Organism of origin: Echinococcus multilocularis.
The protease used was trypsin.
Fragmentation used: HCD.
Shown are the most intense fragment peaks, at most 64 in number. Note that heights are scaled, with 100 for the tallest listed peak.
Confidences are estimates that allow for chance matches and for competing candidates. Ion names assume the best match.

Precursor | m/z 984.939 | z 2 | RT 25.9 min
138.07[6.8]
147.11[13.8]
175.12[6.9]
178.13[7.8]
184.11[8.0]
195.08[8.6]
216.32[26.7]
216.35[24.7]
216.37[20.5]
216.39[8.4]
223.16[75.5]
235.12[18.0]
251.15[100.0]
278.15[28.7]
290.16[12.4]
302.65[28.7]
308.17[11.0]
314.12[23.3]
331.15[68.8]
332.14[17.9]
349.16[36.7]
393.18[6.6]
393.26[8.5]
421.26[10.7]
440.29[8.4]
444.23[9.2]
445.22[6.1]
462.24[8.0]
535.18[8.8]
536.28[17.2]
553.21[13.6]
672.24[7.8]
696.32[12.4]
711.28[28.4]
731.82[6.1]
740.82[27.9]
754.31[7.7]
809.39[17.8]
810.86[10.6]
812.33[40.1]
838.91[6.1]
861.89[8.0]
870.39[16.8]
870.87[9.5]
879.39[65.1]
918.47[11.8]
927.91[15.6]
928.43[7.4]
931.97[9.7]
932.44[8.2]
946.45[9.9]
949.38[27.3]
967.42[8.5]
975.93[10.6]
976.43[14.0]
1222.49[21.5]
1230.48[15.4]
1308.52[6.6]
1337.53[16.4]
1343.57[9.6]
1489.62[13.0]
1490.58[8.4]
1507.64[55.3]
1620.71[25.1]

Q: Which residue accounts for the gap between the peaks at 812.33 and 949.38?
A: Here the gap is 137.05, a match for histidine (H) with its residue mass of 137.06.

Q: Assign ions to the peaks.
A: {"y1": 147.11, "y2": 278.15, "y3": 393.18, "y4": 553.21, "y6": 711.28, "y7": 812.33, "y8": 949.38, "y10": 1222.49, "y11": 1337.53, "y13": 1507.64, "y13 2+": 754.31, "y14": 1620.71, "y14 2+": 810.86, "y15 2+": 879.39, "y16 2+": 927.91, "b3": 349.16, "b4": 462.24, "y13-H2O": 1489.62, "y13-NH3": 1490.58, "y15-H2O 2+": 870.39, "y15-NH3 2+": 870.87, "b2-NH3": 195.08, "b3-H2O": 331.15, "b3-NH3": 332.14, "b4-H2O": 444.23, "b4-NH3": 445.22, "a2": 184.11, "prec-H2O 2+": 975.93, "prec-NH3 2+": 976.43, "int. HL-CO": 223.16, "int. PH": 235.12, "int. HL": 251.15, "int. HLG": 308.17, "int. HLGI": 421.26}

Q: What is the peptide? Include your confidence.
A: NPHLGIDC(cam)LHTGTC(cam)DMK - 0.99

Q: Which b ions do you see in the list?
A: b3 and b4.

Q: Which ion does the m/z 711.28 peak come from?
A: That's y6 at m/z 711.28, in other words the last 6 residues (GTCDMK), charge 1+.